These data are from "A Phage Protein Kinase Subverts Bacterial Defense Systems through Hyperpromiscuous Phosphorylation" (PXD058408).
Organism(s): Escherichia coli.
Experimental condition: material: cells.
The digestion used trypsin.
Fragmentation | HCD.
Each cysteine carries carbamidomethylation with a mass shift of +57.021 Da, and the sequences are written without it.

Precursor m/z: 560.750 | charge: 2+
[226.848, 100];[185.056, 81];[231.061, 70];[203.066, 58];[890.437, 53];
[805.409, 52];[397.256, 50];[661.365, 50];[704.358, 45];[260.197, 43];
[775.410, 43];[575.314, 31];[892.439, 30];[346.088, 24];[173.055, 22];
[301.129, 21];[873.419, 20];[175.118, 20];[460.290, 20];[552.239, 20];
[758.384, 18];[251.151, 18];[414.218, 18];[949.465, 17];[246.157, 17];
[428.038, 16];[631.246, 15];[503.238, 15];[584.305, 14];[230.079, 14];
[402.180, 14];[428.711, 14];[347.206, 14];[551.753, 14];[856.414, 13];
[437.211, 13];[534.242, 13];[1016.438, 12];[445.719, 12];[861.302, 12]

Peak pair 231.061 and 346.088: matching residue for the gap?
The spacing comes out at 115.027. That corresponds to aspartate (D), residue mass 115.027.

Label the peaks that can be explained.
260.197 [y2] | 397.256 [y3] | 661.365 [y5] | 775.410 [y6] | 890.437 [y7] | 445.719 [y7 2+] | 503.238 [y8 2+] | 231.061 [b2] | 346.088 [b3] | 861.302 [b7] | 758.384 [y6-NH3] | 437.211 [y7-NH3 2+] | 203.066 [a2] | 552.239 [p-NH3 2+] | 230.079 [int(DN)] | 251.151 [int(HL)] | 301.129 [int(YH)] | 402.180 [int(TYH)]

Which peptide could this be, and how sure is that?
DDDNTYHLK (99%)